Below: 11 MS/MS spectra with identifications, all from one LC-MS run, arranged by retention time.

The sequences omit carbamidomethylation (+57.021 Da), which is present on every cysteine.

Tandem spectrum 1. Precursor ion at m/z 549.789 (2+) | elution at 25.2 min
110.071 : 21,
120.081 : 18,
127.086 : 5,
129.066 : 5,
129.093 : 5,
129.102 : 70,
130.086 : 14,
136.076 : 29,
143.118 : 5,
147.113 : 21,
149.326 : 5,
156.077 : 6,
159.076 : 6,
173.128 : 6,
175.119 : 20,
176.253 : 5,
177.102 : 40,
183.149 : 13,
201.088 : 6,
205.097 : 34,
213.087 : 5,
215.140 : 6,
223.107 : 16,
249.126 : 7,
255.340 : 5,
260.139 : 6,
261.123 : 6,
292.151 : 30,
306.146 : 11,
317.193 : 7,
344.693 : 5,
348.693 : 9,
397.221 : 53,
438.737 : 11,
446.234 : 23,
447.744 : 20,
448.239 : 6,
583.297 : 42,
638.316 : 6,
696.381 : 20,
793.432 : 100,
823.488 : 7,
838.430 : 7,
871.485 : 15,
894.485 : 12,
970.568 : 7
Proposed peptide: GFTPLHEAAR (very high, 99%)
Elemental formula: C49H75N15O14; Residues the ladder does not order: G1-F2
Explained peaks: 793.432 y(7), 397.221 y(7)^2+, 583.297 y(5), 177.102 a(2), 205.097 b(2), 292.151 y(5)^2+, 446.234 y(4), 110.071 immonium H, 175.119 y(1), 696.381 y(6), 447.744 y(8)^2+, 120.081 immonium F, 894.485 y(8), 306.146 b(3), 438.737 y(8)-H2O^2+, 348.693 y(6)^2+, 317.193 y(3), 249.126 internal FT, 201.088 internal EA

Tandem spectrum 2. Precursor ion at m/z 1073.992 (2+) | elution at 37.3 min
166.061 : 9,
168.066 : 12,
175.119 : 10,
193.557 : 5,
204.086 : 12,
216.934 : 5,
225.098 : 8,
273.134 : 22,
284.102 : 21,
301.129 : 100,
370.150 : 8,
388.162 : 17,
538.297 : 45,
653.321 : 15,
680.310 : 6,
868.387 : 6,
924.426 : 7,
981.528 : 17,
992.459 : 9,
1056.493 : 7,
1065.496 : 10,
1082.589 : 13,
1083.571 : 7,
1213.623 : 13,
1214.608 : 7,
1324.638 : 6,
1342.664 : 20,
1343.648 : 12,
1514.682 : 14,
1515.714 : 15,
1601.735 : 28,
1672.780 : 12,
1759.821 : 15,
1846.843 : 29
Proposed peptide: YHSSAAGDEM[+15.9949]TSLKDYVTR (very high, 99%)
Elemental formula: C90H139N25O34S; Residues the ladder does not order: A6-M10, S12-K14, Y16-T18
Explained peaks: 301.129 b(2), 538.297 y(4), 1846.843 y(17), 1601.735 y(14), 273.134 a(2), 981.528 y(8), 388.162 b(3), 1759.821 y(16), 653.321 y(5), 1082.589 y(9), 1672.780 y(15), 1065.496 p-NH3^2+, 175.119 y(1), 992.459 y(18)^2+, 225.098 internal HS, 370.150 b(3)-H2O

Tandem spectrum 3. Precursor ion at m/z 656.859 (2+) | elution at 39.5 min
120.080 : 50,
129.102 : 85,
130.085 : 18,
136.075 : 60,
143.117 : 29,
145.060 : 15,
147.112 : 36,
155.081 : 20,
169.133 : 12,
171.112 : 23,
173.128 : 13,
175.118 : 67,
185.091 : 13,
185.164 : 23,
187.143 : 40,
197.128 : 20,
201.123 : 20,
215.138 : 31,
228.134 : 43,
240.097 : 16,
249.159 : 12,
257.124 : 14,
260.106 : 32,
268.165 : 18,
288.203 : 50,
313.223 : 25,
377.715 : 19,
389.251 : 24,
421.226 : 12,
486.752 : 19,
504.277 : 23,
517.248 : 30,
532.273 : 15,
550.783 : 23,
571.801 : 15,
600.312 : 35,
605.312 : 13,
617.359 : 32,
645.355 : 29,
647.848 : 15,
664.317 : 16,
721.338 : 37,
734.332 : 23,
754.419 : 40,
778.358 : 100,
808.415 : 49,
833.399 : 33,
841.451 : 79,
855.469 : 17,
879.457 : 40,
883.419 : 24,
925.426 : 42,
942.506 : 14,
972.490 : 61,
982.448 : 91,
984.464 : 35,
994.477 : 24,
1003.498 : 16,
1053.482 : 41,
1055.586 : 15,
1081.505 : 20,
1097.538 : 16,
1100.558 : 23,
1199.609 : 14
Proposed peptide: LGGLMSHIDTIR (very high, 99%)
Elemental formula: C56H97N17O17S; Residues the ladder does not order: none
Explained peaks: 841.451 y(7), 175.118 y(1), 972.490 y(8), 288.203 y(2), 228.134 b(3), 754.419 y(6), 600.312 y(11)^2+, 617.359 y(5), 143.117 a(2), 389.251 y(3), 504.277 y(4), 171.112 b(2), 377.715 y(6)^2+, 486.752 y(8)^2+, 647.848 p-H2O^2+, 571.801 y(10)^2+, 1199.609 y(11), 421.226 y(7)^2+

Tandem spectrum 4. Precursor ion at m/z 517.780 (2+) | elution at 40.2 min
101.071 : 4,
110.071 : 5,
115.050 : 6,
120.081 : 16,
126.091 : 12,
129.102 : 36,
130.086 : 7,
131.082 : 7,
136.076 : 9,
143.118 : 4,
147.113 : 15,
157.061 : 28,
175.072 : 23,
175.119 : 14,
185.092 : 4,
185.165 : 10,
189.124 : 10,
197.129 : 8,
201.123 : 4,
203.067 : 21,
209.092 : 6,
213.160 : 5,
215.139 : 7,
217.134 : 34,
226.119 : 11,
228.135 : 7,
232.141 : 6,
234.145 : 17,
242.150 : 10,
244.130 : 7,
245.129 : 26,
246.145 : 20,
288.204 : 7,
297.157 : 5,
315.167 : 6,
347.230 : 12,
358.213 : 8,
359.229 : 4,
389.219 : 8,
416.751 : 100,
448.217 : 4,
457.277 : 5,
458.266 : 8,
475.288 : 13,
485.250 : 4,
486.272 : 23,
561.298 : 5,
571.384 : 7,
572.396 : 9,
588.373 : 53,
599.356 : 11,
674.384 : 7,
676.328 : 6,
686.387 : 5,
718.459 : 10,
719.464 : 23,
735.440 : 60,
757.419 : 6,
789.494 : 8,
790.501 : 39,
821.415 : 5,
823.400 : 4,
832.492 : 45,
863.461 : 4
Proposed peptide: SDPFLQLSK (very high, 99%)
Elemental formula: C47H75N11O15; Residues the ladder does not order: S1-D2
Explained peaks: 416.751 y(7)^2+, 735.440 y(6), 588.373 y(5), 832.492 y(7), 129.102 y(1)-H2O, 217.134 internal PF-CO, 245.129 internal PF, 486.272 internal PFLQ, 175.072 a(2), 203.067 b(2), 234.145 y(2), 120.081 immonium F, 147.113 y(1), 475.288 y(4), 347.230 y(3), 599.356 internal PFLQL, 242.150 internal LQ, 389.219 internal FLQ, 358.213 internal PFL, 458.266 y(4)-NH3, 130.086 y(1)-NH3, 457.277 y(4)-H2O, 686.387 internal PFLQLS, 201.123 internal LS, 101.071 immonium Q

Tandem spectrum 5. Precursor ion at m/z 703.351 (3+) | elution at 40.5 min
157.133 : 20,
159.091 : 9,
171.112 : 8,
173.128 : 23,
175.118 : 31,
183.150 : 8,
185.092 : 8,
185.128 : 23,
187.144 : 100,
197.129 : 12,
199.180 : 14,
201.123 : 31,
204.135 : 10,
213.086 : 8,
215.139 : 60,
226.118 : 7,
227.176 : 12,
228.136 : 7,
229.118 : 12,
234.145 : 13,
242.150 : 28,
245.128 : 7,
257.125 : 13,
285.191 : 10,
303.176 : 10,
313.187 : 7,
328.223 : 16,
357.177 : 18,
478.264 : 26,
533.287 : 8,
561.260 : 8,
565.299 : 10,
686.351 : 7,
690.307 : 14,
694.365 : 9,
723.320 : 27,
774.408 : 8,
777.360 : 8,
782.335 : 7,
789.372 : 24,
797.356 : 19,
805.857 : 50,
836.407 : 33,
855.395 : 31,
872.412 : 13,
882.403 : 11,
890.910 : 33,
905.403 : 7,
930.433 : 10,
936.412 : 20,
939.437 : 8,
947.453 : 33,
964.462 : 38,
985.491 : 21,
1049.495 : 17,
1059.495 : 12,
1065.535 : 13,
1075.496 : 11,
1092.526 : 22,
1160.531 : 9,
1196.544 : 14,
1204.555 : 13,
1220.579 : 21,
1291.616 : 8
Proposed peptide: TLLAVGGWNHENHNSPFSK (very high, 99%)
Elemental formula: C94H138N28O28; Residues the ladder does not order: T1-L2, G6-N9, N12-N14, P16-F17, S18-K19
Explained peaks: 187.144 a(2), 215.139 b(2), 805.857 y(14)^2+, 947.453 y(17)^2+, 890.910 y(16)^2+, 855.395 y(15)^2+, 478.264 y(4), 185.128 internal LA, 157.133 internal LA-CO, 328.223 b(3), 1196.544 y(10), 199.180 internal LL-CO, 234.145 y(2), 1059.495 y(9), 197.129 b(2)-H2O, 227.176 internal LL, 882.403 y(16)-NH3^2+, 565.299 y(5), 930.433 y(8), 159.091 immonium W, 171.112 internal AV, 185.092 internal SP, 245.128 internal PF, 228.136 internal AVG

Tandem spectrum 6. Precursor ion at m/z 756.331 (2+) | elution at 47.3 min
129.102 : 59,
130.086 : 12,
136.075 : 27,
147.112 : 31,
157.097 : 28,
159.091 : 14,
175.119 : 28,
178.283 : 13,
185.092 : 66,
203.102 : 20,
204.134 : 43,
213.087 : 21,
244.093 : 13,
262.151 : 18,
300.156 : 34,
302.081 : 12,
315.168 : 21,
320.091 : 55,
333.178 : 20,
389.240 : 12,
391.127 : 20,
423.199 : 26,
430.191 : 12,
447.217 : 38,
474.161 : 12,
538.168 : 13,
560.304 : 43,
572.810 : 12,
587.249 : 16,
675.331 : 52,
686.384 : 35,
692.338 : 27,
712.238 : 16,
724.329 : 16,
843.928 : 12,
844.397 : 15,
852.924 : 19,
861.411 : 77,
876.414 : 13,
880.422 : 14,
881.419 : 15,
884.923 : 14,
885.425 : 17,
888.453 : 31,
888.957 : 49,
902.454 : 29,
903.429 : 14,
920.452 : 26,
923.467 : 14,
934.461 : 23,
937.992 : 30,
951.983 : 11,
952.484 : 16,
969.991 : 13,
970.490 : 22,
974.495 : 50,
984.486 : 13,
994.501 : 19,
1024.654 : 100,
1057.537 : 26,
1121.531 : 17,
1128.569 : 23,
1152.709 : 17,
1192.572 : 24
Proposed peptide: DGM[+15.9949]AM[+15.9949]LWDLNEGK (very high, 99%)
Elemental formula: C63H98N16O23S2; Residues the ladder does not order: D1-M3
Explained peaks: 861.411 y(7), 129.102 y(1)-H2O, 320.091 b(3), 675.331 y(6), 974.495 y(8), 560.304 y(5), 204.134 y(2), 447.217 y(4), 147.112 y(1), 1057.537 y(9)-CH4SO, 1192.572 y(10), 1128.569 y(10)-CH4SO, 315.168 y(3)-H2O, 333.178 y(3), 391.127 b(4), 1121.531 y(9), 587.249 b(6)-CH4SO, 724.329 p-CH4SO^2+, 159.091 immonium W, 538.168 b(5), 130.086 y(1)-NH3, 302.081 b(3)-H2O, 430.191 y(4)-NH3

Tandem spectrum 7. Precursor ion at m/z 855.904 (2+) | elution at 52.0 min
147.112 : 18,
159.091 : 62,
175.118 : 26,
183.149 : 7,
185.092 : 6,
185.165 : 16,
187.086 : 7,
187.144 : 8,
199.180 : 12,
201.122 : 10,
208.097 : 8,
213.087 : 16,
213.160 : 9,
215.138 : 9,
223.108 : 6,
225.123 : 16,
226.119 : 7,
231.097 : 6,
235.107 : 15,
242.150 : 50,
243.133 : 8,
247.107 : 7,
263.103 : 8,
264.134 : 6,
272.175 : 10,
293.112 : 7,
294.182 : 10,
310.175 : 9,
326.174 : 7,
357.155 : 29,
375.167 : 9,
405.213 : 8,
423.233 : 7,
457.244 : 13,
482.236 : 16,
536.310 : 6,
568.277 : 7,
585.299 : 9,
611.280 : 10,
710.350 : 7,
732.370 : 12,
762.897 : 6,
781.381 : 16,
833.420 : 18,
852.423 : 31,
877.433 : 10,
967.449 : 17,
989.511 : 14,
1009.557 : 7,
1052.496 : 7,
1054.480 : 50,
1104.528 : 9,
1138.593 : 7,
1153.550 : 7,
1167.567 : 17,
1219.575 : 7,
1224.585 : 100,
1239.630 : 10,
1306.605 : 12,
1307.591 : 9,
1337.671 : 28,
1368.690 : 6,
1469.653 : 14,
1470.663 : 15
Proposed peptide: LQYSDDGVTFQFYK (very high, 99%)
Elemental formula: C80H111N17O25; Residues the ladder does not order: L1-Q2, G7-V8
Explained peaks: 242.150 b(2), 147.112 y(1), 833.420 y(6), 225.123 b(2)-NH3, 1470.663 y(12) 13C, 989.511 y(8), 1469.653 y(12), 457.244 y(3), 1306.605 y(11), 732.370 y(5), 585.299 y(4), 310.175 y(2), 1104.528 y(9), 405.213 b(3), 568.277 y(4)-NH3, 1219.575 y(10)

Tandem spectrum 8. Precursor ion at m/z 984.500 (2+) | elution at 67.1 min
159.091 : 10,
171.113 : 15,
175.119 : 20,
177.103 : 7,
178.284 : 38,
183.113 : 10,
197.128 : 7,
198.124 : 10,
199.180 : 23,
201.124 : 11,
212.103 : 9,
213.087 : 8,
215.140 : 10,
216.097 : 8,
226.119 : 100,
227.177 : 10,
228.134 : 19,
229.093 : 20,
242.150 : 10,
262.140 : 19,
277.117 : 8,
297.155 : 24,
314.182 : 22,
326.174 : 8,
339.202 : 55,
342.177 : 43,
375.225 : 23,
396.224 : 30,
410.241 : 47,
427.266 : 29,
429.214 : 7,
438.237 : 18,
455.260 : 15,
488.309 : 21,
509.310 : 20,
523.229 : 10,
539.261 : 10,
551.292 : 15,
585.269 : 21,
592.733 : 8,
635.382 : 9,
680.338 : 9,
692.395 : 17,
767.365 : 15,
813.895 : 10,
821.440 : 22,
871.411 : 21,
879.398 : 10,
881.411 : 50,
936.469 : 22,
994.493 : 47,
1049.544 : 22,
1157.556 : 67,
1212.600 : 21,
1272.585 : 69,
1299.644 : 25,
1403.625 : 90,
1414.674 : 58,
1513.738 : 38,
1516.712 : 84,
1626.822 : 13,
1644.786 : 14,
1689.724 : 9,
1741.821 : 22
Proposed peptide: LGGNLVDSYLDEGFLLDK (very high, 99%)
Elemental formula: C89H138N20O30; Residues the ladder does not order: L1-G2, D17-K18
Explained peaks: 1414.674 y(12), 342.177 b(4), 1513.738 y(13), 427.266 a(5), 1299.644 y(11), 375.225 y(3), 821.440 y(7), 314.182 a(4), 936.469 y(8), 1049.544 y(9), 488.309 y(4), 1212.600 y(10), 229.093 internal GGN, 262.140 y(2), 228.134 b(3), 438.237 b(5)-NH3, 692.395 y(6), 455.260 b(5), 171.113 b(2), 1626.822 y(14), 635.382 y(5)

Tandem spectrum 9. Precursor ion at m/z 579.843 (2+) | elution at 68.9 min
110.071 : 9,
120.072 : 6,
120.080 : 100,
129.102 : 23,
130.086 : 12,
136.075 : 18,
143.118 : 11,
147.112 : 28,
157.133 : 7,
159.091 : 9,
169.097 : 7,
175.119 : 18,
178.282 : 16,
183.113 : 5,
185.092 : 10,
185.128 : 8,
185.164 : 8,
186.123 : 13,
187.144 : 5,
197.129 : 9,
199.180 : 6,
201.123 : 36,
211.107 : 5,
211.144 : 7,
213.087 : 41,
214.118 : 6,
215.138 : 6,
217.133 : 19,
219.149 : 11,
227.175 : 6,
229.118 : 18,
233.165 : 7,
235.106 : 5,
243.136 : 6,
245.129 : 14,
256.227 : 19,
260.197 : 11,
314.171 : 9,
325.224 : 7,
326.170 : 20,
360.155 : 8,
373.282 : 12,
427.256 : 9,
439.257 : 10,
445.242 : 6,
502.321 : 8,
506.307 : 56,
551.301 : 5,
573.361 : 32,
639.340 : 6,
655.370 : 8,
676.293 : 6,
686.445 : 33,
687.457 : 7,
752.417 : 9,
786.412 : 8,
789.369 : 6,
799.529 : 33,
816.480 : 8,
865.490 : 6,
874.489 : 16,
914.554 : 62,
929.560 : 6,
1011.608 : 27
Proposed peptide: FPDLIAELLK (very high, 99%)
Elemental formula: C56H91N11O15; Residues the ladder does not order: none
Explained peaks: 120.080 immonium F, 914.554 y(8), 506.307 y(9)^2+, 213.087 internal PD, 201.123 internal DL-CO, 686.445 y(6), 799.529 y(7), 573.361 y(5), 147.112 y(1), 1011.608 y(9), 129.102 y(1)-H2O, 326.170 internal PDL, 217.133 a(2), 229.118 internal DL, 245.129 b(2), 373.282 y(3), 130.086 y(1)-NH3, 260.197 y(2), 439.257 internal PDLI, 185.092 internal PD-CO, 427.256 internal LIAE, 314.171 internal IAE, 502.321 y(4), 185.128 internal IA, 360.155 b(3), 786.412 b(7), 157.133 internal IA-CO, 227.175 internal LI, 243.136 internal EL, 215.138 internal EL-CO, 199.180 internal LI-CO

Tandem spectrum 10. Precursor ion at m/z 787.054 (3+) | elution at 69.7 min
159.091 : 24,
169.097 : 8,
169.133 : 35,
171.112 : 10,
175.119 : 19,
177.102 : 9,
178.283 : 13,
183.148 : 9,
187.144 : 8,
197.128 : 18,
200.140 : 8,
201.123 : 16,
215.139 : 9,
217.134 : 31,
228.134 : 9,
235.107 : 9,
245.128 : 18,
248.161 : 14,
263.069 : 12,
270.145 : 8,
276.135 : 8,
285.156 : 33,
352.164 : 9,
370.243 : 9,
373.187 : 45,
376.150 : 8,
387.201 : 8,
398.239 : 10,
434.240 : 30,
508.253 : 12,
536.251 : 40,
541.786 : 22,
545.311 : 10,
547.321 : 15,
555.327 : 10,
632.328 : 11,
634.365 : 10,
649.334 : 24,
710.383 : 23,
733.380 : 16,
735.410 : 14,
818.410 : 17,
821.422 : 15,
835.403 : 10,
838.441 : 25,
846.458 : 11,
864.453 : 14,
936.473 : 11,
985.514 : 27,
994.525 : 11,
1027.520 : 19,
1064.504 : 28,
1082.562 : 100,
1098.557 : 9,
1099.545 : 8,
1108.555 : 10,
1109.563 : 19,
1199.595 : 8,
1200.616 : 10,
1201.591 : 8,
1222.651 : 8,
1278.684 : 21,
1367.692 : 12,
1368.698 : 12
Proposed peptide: DM[+15.9949]IDSLSLTPATAYETFAAVAR (high, 90%)
Elemental formula: C103H163N25O36S; Residues the ladder does not order: D1-M2, D4-T9, P10-A11, F17-A21
Explained peaks: 175.119 y(1), 1027.520 y(9), 735.410 y(7), 864.453 y(8), 1368.698 y(13) 13C, 263.069 b(2), 1367.692 y(13), 634.365 y(6), 1098.557 y(10), 376.150 b(3), 1199.595 y(11)

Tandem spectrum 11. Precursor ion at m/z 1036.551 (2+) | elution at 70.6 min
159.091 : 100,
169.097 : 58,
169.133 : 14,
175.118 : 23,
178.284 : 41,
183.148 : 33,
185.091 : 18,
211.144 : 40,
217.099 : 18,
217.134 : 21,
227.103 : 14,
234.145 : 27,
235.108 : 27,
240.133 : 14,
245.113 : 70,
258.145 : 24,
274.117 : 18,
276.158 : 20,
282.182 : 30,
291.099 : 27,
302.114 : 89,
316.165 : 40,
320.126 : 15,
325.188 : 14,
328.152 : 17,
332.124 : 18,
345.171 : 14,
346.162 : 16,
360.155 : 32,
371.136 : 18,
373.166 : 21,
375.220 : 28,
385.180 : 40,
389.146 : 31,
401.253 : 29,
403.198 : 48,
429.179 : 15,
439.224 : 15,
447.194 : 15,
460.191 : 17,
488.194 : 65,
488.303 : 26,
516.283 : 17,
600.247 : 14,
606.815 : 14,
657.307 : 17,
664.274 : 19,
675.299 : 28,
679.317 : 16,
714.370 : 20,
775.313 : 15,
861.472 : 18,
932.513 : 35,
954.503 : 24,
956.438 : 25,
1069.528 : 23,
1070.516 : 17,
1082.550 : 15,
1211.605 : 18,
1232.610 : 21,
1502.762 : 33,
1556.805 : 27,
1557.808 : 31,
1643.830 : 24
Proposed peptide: IPAFSPLNNWAMELLVEK (very high, 99%)
Elemental formula: C97H150N22O26S; Residues the ladder does not order: I1-P2, P6-N8, M12-L14, E17-K18
Explained peaks: 159.091 immonium W, 403.198 internal PAFS, 316.165 internal PAF, 211.144 b(2), 932.513 y(8), 183.148 a(2), 1557.808 y(13) 13C, 282.182 b(3), 375.220 y(3), 1556.805 y(13), 488.303 y(4), 954.503 b(9), 258.145 y(2)-H2O, 1643.830 y(14), 1232.610 y(10), 276.158 y(2), 1211.605 b(11), 861.472 y(7), 332.124 internal AME, 516.283 b(5), 325.188 internal PLN

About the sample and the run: Proteins were cut into peptides with trypsin. Spectra were acquired on Orbitrap Fusion Lumos.